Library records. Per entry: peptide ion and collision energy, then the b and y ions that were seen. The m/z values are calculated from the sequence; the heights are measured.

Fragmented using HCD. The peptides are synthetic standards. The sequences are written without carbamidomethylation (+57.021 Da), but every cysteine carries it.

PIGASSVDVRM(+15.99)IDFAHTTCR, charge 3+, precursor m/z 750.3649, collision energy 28
-----
1019.9753  100 y18++
761.8663  31 y12++
211.1441  27 b2
955.9460  18 y16++
1076.5173  15 y19++
912.4300  13 y15++
268.1656  12 b3
892.4094  12 y7
339.2027  10 b4
745.3410  10 y6
727.3621  9 b8
991.4645  8 y17++
819.3798  7 y13++
712.3321  4 y11++
175.1190  4 y1
446.7083  3 y7++
674.3039  3 y5
-----

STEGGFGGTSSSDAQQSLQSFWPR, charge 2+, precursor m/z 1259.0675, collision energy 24
-----
272.1717  100 y2
692.3515  53 y5
458.2510  53 y3
820.4100  35 y6
1020.5261  34 y8
1148.5847  26 y9
1276.6433  19 y10
1100.5063  18 y21++
1723.8035  15 y15
1549.7394  14 y13
933.4941  14 y7
605.3195  13 y4
1636.7714  12 y14
1938.8940  11 y18
1347.6804  10 y11
1170.4546  10 b13
175.1190  9 y1
1497.6088  9 b16
1462.7074  8 y12
1825.7834  8 b19
1881.8726  8 y17
1369.5503  8 b15
794.3315  7 b9
969.9507  7 y18++
1165.0276  6 y22++
579.2409  5 b6
1824.8511  5 y16
693.2839  5 b8
636.2624  5 b7
881.3635  5 b10
1071.9956  5 y20++
1697.7249  5 b18
968.3956  4 b11
1043.4849  3 y19++
1584.6409  2 b17
1215.5515  2 y23++
941.4399  2 y17++
-----

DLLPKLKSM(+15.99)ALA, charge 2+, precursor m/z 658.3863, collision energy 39
-----
229.1183  100 b2
974.5703  18 y9
487.7888  9 y9++
203.1390  8 y2
749.4226  7 y7
636.3385  7 y6
342.2024  6 b3
877.5176  5 y8
680.4341  4 b6
340.7207  3 b6++
439.2624  2 y8++
544.3308  1 y10++
274.1761  1 y3
1113.6337  1 b10
1087.6544  1 y10
-----

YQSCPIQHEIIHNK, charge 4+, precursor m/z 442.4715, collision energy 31
-----
614.8435  100 y10++
261.1557  37 y2
292.1292  37 b2
398.2146  35 y3
445.7458  21 y7++
511.2987  20 y4
890.4843  20 y7
753.4254  17 y6
624.3828  16 y5
566.3171  14 y9++
147.1128  14 y1
410.2314  14 y10+++
539.1918  10 b4
509.7751  9 y8++
131.0815  8 y2++
379.1612  5 b3
1018.5428  5 y8
463.5750  3 y11+++
694.8588  2 y11++
-----

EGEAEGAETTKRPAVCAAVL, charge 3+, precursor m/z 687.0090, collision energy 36
-----
132.1019  100 y1
231.1703  59 y2
316.1139  43 b3
187.0713  42 b2
387.1510  27 b4
914.9283  21 b18++
879.4098  15 b17++
956.5346  15 y9
516.1936  8 b5
763.8759  7 b15++
644.2522  6 b7
1259.5862  5 b12
773.2948  5 b8
843.8912  4 b16++
714.3417  4 b14++
1084.6295  3 y10
872.4565  3 y17++
573.2151  3 b6
965.4886  2 y19++
1356.6390  2 b13
632.3436  2 y6
-----

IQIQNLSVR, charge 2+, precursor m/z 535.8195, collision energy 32
-----
829.4890  100 y7
242.1499  48 b2
716.4050  44 y6
588.3464  21 y5
361.2194  10 y3
957.5476  8 y8
175.1190  5 y1
474.3035  5 y4
355.2340  3 b3
274.1874  2 y2
415.2481  1 y7++
479.2774  1 y8++
358.7061  1 y6++
-----

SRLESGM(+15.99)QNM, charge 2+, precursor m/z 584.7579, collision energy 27
-----
777.3560  100 b7
486.2671  75 b4
905.4146  75 b8
510.2324  47 b9++
264.1013  42 y2
630.3206  41 b6
573.2991  33 b5
389.1816  29 b7++
1019.4575  27 b9
150.0583  26 y1
453.2109  26 b8++
244.1404  15 b2
392.1598  11 y3
357.2245  8 b3
683.2487  6 y6
539.1953  4 y4
596.2167  3 y5
315.6639  2 b6++
-----

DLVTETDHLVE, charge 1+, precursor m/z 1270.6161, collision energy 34
-----
911.4105  100 b8
1024.4945  61 b9
497.2718  31 y4
1123.5630  29 b10
328.1867  17 b3
229.1183  17 b2
774.3516  16 b7
429.2344  14 b4
713.3464  11 y6
612.2988  9 y5
558.2770  9 b5
659.3246  8 b6
943.4367  8 y8
842.3890  5 y7
1042.5051  3 y9
1155.5892  3 y10
360.2129  1 y3
247.1288  1 y2
148.0604  1 y1
-----

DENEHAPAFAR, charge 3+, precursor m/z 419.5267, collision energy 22
-----
506.7516  100 y9++
561.3143  38 y5
393.2245  29 y3
281.1608  27 y5++
245.0768  26 b2
385.2088  14 y7++
449.7301  13 y8++
464.2616  13 y4
246.1561  13 y2
696.2584  11 b6
632.3515  10 y6
175.1190  9 y1
348.6328  8 b6++
571.2729  7 y10++
625.2213  7 b5
313.1143  6 b5++
316.6794  5 y6++
197.1159  3 y3++
-----